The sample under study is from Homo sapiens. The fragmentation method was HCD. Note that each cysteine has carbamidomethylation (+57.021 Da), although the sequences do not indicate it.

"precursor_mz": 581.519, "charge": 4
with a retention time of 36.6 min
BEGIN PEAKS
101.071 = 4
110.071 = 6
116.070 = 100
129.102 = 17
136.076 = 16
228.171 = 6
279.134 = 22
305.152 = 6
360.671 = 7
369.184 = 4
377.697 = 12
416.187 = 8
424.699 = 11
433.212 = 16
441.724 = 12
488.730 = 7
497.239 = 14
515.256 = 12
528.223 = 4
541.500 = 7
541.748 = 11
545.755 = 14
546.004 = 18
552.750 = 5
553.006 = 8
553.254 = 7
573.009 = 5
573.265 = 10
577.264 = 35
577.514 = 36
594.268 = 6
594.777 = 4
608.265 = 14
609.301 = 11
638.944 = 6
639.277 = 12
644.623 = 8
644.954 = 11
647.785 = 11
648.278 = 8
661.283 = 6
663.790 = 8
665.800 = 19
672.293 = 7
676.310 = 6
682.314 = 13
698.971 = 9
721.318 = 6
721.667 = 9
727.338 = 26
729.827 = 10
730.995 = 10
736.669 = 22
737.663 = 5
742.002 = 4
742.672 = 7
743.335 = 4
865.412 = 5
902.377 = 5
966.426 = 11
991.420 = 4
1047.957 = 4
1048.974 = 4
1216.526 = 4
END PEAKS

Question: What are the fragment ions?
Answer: imm. Q 101.071 | imm. H 110.071 | y1 116.070 | imm. Y 136.076 | b2 228.171 | y2 279.134 | b5++ 305.152 | b6-NH3++ 360.671 | b6++ 369.184 | b7-NH3++ 424.699 | b7++ 433.212 | y7-H2O++ 441.724 | b8-NH3++ 488.730 | b8++ 497.239 | y8++ 515.256 | precursor-NH3++++ 577.264 | precursor-NH3++++ 13C 577.514 | b5 609.301 | b11-NH3++ 639.277 | b16+++ 644.623 | b16+++ 13C 644.954 | b11++ 647.785 | y11++ 665.800 | b17+++ 682.314 | y12-NH3++ 721.318 | y12++ 729.827 | b18+++ 736.669 | y18+++ 742.002 | b7 865.412 | b15++ 902.377 | b16++ 966.426

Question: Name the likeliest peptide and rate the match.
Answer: VKHEDQQQGEDEHQDKIYP (firm, 99%)

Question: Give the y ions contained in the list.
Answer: y1, y2, y8, y11, y12 and y18.

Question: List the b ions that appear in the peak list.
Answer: b2, b5, b6, b7, b8, b11, b15, b16, b17 and b18.